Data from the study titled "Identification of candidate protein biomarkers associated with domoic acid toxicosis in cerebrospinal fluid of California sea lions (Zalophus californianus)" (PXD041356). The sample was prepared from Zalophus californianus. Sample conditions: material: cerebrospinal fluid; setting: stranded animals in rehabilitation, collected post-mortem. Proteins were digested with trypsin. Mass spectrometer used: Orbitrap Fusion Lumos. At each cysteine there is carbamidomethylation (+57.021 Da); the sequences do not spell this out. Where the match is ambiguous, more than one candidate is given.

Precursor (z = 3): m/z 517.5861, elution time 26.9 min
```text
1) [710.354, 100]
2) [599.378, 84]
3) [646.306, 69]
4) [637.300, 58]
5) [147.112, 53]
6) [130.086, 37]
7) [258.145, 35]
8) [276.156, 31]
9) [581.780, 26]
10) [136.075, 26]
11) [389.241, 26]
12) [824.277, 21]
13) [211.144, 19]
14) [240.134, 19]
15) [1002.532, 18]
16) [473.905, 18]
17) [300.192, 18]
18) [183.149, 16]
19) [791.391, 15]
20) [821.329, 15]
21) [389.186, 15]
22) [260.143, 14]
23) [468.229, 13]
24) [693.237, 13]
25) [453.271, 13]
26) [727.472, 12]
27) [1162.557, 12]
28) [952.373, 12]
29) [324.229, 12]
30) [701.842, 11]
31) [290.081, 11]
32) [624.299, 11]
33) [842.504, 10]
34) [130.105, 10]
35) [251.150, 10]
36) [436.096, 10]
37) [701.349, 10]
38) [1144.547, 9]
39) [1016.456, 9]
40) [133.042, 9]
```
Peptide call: MKECCDKPLLEK
ID confidence: confident, 99%
Elemental formula: C64H111N17O21S3; Monoisotopic mass: 1549.7303 Da; Error: +4.0 ppm; Bond coverage: 10 of 11; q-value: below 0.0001; From protein: Albumin (ALB, A0A6J2DJK1); Protein's organism: Zalophus californianus; Order not fixed by the main ion series: P8-L9
Fragment assignments:
130.086  y1-NH3+
133.042  imm C(cam)
147.112  y1+
183.149  int(PL-CO)
211.144  int(PL)
258.145  y2-H2O+
260.143  b2+
276.156  y2+
290.081  int(EC)
300.192  y5++
324.229  int(PLL)
389.186  b3+
389.241  y3+
436.096  int(CCD)
453.271  int(PLLE)
473.905  y11+++
581.780  y9++
599.378  y5+
637.300  y10-H2O++
646.306  y10++
701.349  y11-H2O++
701.842  y11-NH3++
710.354  y11++
727.472  y6+
824.277  b6+
842.504  y7+
952.373  b7+
1002.532  y8+
1144.547  y9-H2O+
1162.557  y9+